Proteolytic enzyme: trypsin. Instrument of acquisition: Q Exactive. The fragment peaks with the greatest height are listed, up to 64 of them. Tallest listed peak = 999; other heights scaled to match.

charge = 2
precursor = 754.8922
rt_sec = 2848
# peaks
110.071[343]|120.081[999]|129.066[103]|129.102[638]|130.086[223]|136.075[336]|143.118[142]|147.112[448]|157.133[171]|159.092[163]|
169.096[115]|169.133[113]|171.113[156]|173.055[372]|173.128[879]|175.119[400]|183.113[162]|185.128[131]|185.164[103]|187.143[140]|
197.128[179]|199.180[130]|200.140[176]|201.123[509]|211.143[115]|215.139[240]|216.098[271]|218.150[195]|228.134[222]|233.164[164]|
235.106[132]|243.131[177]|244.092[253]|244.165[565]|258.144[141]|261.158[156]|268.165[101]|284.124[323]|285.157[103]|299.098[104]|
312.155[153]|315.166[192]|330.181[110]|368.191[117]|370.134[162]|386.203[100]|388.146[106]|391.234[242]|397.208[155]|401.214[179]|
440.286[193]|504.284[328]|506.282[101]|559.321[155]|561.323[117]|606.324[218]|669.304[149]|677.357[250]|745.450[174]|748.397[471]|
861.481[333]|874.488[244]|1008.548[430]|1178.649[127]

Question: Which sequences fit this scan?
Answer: DGASGLFLAASQFPK, probability 0.99

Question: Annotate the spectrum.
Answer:
| m/z | ion |
|---|---|
| 120.081 | imm(F) |
| 129.102 | y1-H2O+ |
| 244.165 | y2+ |
| 748.397 | y7+ |
| 147.112 | y1+ |
| 1008.548 | y9+ |
| 173.055 | b2+ |
| 861.481 | y8+ |
| 216.098 | a3+ |
| 244.092 | b3+ |
| 677.357 | y6+ |
| 391.234 | y3+ |
| 130.086 | y1-NH3+ |
| 606.324 | y5+ |
| 370.134 | b5-H2O+ |
| 258.144 | SGL internal |
| 1178.649 | y11+ |
| 561.323 | y10++ |
| 388.146 | b5+ |

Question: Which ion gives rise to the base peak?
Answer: Assignment for m/z 120.081: imm(F), i.e. the immonium ion of phenylalanine.

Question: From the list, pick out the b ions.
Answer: b2, b3 and b5.